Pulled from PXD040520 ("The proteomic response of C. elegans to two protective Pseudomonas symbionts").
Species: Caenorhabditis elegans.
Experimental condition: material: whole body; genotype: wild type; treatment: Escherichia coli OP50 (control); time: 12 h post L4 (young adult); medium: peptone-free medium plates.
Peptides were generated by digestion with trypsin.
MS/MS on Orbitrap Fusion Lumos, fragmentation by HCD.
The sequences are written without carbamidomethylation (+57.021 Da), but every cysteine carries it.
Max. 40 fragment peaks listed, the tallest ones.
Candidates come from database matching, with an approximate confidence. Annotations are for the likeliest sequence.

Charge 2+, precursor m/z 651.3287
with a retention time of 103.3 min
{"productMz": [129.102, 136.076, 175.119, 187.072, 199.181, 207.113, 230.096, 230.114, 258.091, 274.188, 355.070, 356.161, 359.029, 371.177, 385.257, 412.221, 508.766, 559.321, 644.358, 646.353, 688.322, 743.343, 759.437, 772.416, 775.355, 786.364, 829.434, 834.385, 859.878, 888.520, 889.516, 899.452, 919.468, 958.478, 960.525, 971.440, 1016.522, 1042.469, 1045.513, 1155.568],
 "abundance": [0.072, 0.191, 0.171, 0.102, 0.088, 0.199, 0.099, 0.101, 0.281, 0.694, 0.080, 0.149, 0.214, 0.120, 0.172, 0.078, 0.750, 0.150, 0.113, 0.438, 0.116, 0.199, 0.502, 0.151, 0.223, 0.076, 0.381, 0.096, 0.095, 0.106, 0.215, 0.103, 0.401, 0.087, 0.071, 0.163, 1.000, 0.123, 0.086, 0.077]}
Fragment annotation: y_1 (175.119), y_2 (274.188), y_5 (559.321), y_6 (646.353), y_7 (759.437), y_8 (919.468), y_9 (1016.522), y_9++ (508.766), b_2 (187.072), b_7 (743.343), internal PC-CO (230.096), internal PC (258.091), internal PCL (371.177)
Leading candidate: ADVPCLSGIDVR (prob. 99%)
Modified residues: only the fixed ones; Theoretical neutral mass: 1300.6445 Da; Backbone bonds with an ion: 8 of 11; Species: Caenorhabditis elegans; Neutral mass: 1300.643 Da; Residues the ladder does not order: A1-D2, G8-D10